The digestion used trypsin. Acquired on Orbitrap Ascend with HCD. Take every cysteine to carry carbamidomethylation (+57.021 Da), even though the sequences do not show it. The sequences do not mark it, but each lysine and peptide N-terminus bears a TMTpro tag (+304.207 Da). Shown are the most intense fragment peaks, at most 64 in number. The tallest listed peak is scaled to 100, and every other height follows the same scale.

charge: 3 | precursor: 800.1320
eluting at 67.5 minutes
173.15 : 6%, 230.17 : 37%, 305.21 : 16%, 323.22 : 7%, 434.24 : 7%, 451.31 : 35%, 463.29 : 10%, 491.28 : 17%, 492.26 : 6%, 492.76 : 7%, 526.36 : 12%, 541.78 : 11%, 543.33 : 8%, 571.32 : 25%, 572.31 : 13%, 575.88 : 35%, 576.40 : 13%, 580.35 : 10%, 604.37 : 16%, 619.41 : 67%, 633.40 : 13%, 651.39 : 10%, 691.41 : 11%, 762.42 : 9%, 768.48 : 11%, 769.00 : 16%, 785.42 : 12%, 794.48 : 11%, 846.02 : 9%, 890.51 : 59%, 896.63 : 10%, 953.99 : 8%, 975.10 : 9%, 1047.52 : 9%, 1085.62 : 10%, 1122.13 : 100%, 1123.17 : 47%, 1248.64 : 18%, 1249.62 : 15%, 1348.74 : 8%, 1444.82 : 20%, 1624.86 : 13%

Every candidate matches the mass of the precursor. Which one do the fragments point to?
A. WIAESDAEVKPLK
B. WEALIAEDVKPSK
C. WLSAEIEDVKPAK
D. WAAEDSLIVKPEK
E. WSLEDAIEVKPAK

The answer is C.

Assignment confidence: 0.99
Annotation:
mz,ion
619.41,y3
890.51,b10^2
451.31,y1
575.88,y5^2
1248.64,b8
491.28,b1
604.37,b2
305.21,whole tag
633.40,y6^2
526.36,y4^2
794.48,precursor-NH3^3
691.41,b3
463.29,a1